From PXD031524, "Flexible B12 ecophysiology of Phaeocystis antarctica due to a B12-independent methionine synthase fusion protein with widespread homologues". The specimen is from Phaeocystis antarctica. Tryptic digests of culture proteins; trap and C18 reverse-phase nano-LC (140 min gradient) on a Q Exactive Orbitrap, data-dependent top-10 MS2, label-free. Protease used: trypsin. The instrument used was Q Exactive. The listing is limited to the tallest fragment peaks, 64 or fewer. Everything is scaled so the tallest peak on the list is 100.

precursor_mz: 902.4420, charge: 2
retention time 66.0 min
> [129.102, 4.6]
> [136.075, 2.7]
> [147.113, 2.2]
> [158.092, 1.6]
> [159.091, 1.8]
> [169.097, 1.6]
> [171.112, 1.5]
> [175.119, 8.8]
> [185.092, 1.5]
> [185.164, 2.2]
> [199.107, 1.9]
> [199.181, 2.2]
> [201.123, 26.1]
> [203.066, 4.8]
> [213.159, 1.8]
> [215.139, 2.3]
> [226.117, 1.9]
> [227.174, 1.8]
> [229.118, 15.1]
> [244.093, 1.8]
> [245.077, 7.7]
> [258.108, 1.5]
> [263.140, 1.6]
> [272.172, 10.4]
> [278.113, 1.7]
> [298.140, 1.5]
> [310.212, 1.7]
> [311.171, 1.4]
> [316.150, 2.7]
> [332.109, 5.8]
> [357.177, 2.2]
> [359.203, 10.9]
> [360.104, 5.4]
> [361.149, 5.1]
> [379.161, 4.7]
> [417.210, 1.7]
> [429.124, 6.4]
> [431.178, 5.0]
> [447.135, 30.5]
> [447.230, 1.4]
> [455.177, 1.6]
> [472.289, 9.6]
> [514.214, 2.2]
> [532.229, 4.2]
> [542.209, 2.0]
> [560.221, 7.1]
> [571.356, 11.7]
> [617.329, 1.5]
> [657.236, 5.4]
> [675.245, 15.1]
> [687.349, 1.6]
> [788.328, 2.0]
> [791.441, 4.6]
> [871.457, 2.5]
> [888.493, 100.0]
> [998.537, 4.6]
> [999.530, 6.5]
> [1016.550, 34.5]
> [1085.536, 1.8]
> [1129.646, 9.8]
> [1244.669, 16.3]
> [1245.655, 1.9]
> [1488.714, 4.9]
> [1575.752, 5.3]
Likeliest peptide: DISDEDIQPGYVLSPR
ID confidence: confident
Other candidates: none
PTMs: none
Monoisotopic mass: 1802.8687 Da
Error: +0.4 ppm
Intensity explained: 87%
Bonds covered: 13 of 15
Source protein: Tr-type G domain-containing protein (PANT1444_LOCUS1287, A0A7S0DXT8)
Species: Phaeocystis antarctica
Order not fixed by the main ion series: D1-I2, G10-Y11
Peak assignments: Imm-Y (136.075) | y1-NH3 (158.092) | y1 (175.119) | internal SP (185.092) | internal VL-CO (185.164) | a2 (201.123) | internal SD (203.066) | internal VL (213.159) | internal QP (226.117) | b2 (229.118) | internal DE (245.077) | internal YV (263.140) | y2 (272.172) | b3-H2O (298.140) | b3 (316.150) | internal SDE (332.109) | internal DIQ (357.177) | y3 (359.203) | internal DED (360.104) | internal PGYV (417.210) | b4 (431.178) | internal SDED (447.135) | y4 (472.289) | b5-H2O (542.209) | b5 (560.221) | y5 (571.356) | internal PGYVLS (617.329) | b6-H2O (657.236) | b6 (675.245) | y12 2+ (687.349) | b7 (788.328) | y7 (791.441) | y8-NH3 (871.457) | y8 (888.493) | y9-H2O (998.537) | y9-NH3 (999.530) | y9 (1016.550) | y10 (1129.646) | y11 (1244.669) | y13 (1488.714) | y14 (1575.752)